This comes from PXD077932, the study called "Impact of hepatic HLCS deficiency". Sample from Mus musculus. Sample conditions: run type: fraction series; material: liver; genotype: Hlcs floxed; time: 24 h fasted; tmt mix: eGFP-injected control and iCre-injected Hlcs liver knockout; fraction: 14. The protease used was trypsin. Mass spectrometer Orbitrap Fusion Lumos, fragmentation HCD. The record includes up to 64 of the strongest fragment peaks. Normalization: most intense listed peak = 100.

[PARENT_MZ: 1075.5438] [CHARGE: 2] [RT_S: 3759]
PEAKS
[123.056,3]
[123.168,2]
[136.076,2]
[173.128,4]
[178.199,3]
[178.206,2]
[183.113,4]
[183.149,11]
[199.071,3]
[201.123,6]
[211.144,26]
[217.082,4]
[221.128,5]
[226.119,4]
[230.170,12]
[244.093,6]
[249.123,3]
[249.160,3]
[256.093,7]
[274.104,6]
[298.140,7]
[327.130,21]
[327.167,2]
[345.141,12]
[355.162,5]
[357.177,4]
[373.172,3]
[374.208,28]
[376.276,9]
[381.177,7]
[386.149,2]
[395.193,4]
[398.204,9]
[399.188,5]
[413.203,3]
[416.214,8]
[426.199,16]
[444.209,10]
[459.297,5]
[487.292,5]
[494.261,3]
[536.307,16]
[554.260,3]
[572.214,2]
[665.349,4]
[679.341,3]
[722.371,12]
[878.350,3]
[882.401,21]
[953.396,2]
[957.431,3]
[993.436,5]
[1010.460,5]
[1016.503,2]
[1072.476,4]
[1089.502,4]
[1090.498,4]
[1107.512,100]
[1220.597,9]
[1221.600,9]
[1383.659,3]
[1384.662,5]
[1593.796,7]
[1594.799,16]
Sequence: AGDTVIPLYIPQC[Carbamidomethyl]GEC[Carbamidomethyl]K[TMT6plex] 99%
Formula: C91[13C]4H153N22[15N]O29S2; Monoisotopic mass: 2149.0751 Da; Precursor mass error: -0.9 ppm; Share of listed intensity explained: 79%; Bond coverage: 13 of 16; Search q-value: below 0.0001; Source protein: Alcohol dehydrogenase class-3 (Adh5, P28474); Organism: Mus musculus; Order not shown by the fragments: A1-D3, P7-L8
Annotation: 1107.51 y7, 374.21 internal PLY, 211.14 internal IP, 327.13 b4-H2O, 882.40 y5, 426.20 b5-H2O, 536.31 y2, 722.37 y4, 230.17 tag ion, 345.14 b4, 183.15 internal IP-CO, 444.21 b5, 1221.60 y8 isotope, 1220.60 y8, 376.28 y1, 416.21 a5, 256.09 internal GDT-H2O, 1593.80 y11, 244.09 b3, 201.12 internal TV, 274.10 internal GDT, 1010.46 y6, 487.29 internal IPLY, 1384.66 y9 isotope, 993.44 y6-NH3, 183.11 internal TV-H2O, 665.35 y3, 173.13 internal TV-CO, 226.12 internal PQ, 1090.50 y7-H2O isotope, 1089.50 y7-H2O, 217.08 internal DT, 1383.66 y9, 373.17 internal GDTV, 199.07 internal DT-H2O, 136.08 immonium Y, 386.15 internal PQC[Carbamidomethyl], 572.21 internal PQC[Carbamidomethyl]GE